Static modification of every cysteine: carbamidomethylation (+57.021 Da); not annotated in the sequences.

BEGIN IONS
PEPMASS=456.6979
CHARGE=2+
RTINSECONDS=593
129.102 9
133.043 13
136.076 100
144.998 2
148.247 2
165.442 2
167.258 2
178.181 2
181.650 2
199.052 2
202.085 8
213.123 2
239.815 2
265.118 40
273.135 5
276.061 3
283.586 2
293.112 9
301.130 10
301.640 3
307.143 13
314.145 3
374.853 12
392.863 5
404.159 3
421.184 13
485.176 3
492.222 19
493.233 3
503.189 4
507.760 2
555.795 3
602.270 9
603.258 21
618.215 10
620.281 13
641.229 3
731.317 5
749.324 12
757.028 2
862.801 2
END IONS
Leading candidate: YEQANCK
Match confidence: high, 99%
Mods: only the fixed ones
Elemental formula: C37H57N11O14S
Bonds covered: 5 of 6
Protein: Beta-crystallin B2 (CRYBB2, P02522)
Position in protein: 62-68
Species: Bos taurus
Precursor neutral mass: 911.381 Da
Peak identities: 307.14 = y2, 421.18 = y3, 492.22 = y4, 620.28 = y5, 749.32 = y6, 293.11 = b2, 129.10 = y1-H2O, 404.16 = y3-NH3, 603.26 = y5-NH3, 731.32 = y6-H2O, 265.12 = a2, 314.15 = int. QAN, 133.04 = C(cam) immonium, 136.08 = Y immonium

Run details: Source species: Bos taurus. Conditions of this sample: material: lens cortex (laser capture microdissected). Peptides were generated by digestion with trypsin. Instrument = Q Exactive Plus; fragmentation = HCD.